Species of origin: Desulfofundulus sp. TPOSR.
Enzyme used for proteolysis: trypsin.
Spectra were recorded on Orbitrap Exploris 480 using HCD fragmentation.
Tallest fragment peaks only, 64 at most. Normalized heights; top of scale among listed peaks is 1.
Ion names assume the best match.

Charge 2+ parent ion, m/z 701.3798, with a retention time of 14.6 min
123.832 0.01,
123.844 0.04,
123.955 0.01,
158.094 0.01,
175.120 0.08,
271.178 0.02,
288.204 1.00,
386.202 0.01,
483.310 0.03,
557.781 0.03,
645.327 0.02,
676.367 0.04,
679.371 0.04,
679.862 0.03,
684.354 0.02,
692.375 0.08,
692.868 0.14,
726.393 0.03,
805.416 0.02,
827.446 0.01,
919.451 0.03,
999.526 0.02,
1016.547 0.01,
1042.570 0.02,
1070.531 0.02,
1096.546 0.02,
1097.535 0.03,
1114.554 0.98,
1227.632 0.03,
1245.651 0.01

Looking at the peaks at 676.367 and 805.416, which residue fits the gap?
The peaks are 129.049 apart, matching glutamate (E) with residue mass 129.043.

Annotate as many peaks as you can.
175.12 y1 +R | 288.20 y2 +L | 676.37 y6 | 805.42 y7 +E | 919.45 y8 +N | 483.31 b5 | 726.39 b7 +NE | 827.45 b8 +T | 999.53 b10 +TA | 1114.55 b11 +D | 557.78 b11 2+ | 1227.63 b12 +L | 158.09 y1-NH3 | 271.18 y2-NH3 | 386.20 y3-NH3 | 1096.55 b11-H2O | 1097.54 b11-NH3 | 692.38 p-H2O 2+ | 692.87 p-NH3 2+

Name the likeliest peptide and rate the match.
  LGVGRNETTADLR (99%)

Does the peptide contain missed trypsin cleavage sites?
1 missed: after R5.

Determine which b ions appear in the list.
b5, b7, b8, b10, b11 and b12.